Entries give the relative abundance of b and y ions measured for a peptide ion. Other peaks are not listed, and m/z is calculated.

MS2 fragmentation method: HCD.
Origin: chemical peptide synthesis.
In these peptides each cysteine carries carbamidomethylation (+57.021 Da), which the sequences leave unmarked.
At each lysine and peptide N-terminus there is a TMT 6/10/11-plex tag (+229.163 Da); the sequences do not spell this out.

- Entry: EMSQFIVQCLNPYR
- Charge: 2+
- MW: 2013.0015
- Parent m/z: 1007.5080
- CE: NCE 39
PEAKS
359.21: 100 (b_1), 852.41: 83 (b_5)
705.34: 70 (b_4), 965.50: 54 (b_6)
175.12: 43 (y_1), 435.24: 41 (y_3)
490.25: 38 (b_2), 577.29: 31 (b_3)
1049.52: 28 (y_8), 1064.56: 28 (b_7)
549.28: 24 (y_4), 950.45: 21 (y_7)
1162.60: 17 (y_9), 1309.67: 15 (y_10)
822.39: 13 (y_6), 662.36: 12 (y_5)
1524.76: 12 (y_12), 1192.62: 10 (b_8)
1655.80: 8 (y_13), 338.18: 5 (y_2)
1437.73: 5 (y_11), 1352.65: 4 (b_9)
1465.74: 3 (b_10)
//

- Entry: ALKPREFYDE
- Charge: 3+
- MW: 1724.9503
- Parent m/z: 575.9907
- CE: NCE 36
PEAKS
386.28: 100 (b_3++), 263.09: 56 (y_2)
148.06: 44 (y_1), 713.38: 39 (y_9++)
301.21: 22 (b_1), 650.91: 22 (b_7++)
732.44: 22 (b_8++), 789.96: 22 (b_9++)
955.42: 22 (y_7), 414.29: 17 (b_2)
426.15: 11 (y_3), 577.38: 11 (b_6++)
512.86: 6 (b_5++)
//

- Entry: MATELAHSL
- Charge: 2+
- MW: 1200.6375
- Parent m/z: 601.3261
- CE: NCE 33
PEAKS
846.46: 100 (b_6), 110.07: 97 (H immonium)
775.42: 42 (b_5), 492.26: 37 (b_7++)
535.78: 36 (b_8++), 662.34: 36 (b_4)
356.19: 28 (y_3), 219.13: 5 (y_2)
361.21: 5 (b_1), 427.23: 5 (y_4)
432.25: 4 (b_2), 533.30: 4 (b_3)
540.31: 2 (y_5)
//

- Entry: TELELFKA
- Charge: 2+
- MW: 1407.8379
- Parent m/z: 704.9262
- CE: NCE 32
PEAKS
660.40: 100 (b_7++), 702.39: 65 (b_4)
460.26: 64 (b_2), 594.38: 47 (y_3)
707.47: 43 (y_4), 447.31: 33 (y_2)
836.51: 32 (y_5), 331.22: 31 (b_1)
815.47: 31 (b_5), 573.34: 30 (b_3)
949.59: 27 (y_6), 962.54: 23 (b_6)
1078.63: 14 (y_7)
//

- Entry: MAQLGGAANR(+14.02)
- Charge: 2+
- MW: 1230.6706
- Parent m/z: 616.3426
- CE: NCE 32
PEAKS
189.13: 100 (y_1), 560.31: 77 (b_3)
361.21: 76 (b_1), 871.47: 68 (y_9)
559.29: 63 (y_6), 432.25: 53 (b_2)
673.39: 51 (b_4), 672.38: 41 (y_7)
1043.55: 38 (b_9), 800.44: 31 (y_8)
858.47: 29 (b_7), 929.51: 26 (b_8)
787.43: 24 (b_6), 730.41: 16 (b_5)
502.27: 9 (y_5), 374.21: 5 (y_3)
303.18: 4 (y_2)
//

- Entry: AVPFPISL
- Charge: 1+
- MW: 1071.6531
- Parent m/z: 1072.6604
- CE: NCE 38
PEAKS
301.21: 100 (b_1), 400.28: 88 (b_2)
429.27: 19 (y_4), 644.40: 18 (b_4)
497.33: 9 (b_3), 219.13: 6 (y_2)
576.34: 3 (y_5), 332.22: 2 (y_3)
673.39: 2 (y_6), 854.53: 2 (b_6)
741.45: 1 (b_5)
//

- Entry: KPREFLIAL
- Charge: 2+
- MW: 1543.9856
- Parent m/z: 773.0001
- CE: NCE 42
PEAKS
615.39: 100 (b_6++), 587.43: 87 (b_1)
558.85: 82 (b_5++), 958.57: 56 (y_8)
671.93: 49 (b_7++), 485.32: 44 (b_4++)
132.10: 27 (y_1), 203.14: 27 (y_2)
429.31: 20 (y_4), 707.45: 20 (b_8++)
1229.78: 15 (b_6), 1116.69: 7 (b_5)
//

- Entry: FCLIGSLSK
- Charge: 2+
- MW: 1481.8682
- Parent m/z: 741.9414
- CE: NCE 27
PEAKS
720.45: 100 (y_5), 763.44: 59 (b_4)
377.24: 44 (b_1), 650.35: 42 (b_3)
463.31: 32 (y_2), 833.53: 32 (y_6)
376.28: 27 (y_1), 537.27: 24 (b_2)
1106.64: 19 (y_8), 1107.61: 17 (b_8)
663.42: 16 (y_4), 576.39: 14 (y_3)
820.46: 12 (b_5), 946.61: 11 (y_7)
907.49: 10 (b_6), 1020.57: 8 (b_7)
//

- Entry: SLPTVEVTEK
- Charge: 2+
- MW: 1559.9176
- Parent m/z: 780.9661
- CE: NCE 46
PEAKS
317.20: 100 (b_1), 430.29: 32 (b_2)
376.28: 21 (y_1), 606.37: 14 (y_3)
628.39: 12 (b_4), 505.32: 9 (y_2)
705.43: 8 (y_4), 856.50: 6 (b_6)
727.46: 5 (b_5), 834.48: 4 (y_5)
527.34: 2 (b_3), 933.55: 2 (y_6)
1131.65: 2 (y_8)
//

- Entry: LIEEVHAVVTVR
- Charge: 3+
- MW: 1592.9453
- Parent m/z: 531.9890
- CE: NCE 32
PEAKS
644.41: 100 (y_6), 714.42: 77 (b_4)
813.49: 77 (b_5), 391.24: 66 (y_7++)
475.78: 66 (b_6++), 573.37: 59 (y_5)
511.30: 39 (b_7++), 474.30: 28 (y_4)
781.47: 22 (y_7), 440.77: 19 (y_8++)
585.38: 18 (b_3), 175.12: 14 (y_1)
560.83: 13 (b_8++), 456.34: 8 (b_2)
375.24: 7 (y_3), 610.37: 6 (b_9++)
343.25: 5 (b_1), 626.36: 3 (y_11++)
274.19: 2 (y_2), 505.29: 2 (y_9++)
660.89: 2 (b_10++), 880.54: 2 (y_8)
569.81: 1 (y_10++)
//

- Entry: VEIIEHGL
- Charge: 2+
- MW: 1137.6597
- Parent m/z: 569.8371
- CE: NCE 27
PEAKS
475.78: 100 (b_6++), 504.29: 73 (b_7++)
813.49: 59 (b_5), 326.18: 40 (y_3)
684.45: 16 (b_4), 571.37: 11 (b_3)
455.22: 8 (y_4), 458.28: 5 (b_2)
189.12: 3 (y_2), 329.24: 2 (b_1)
568.31: 2 (y_5), 681.39: 1 (y_6)
950.55: 1 (b_6)
//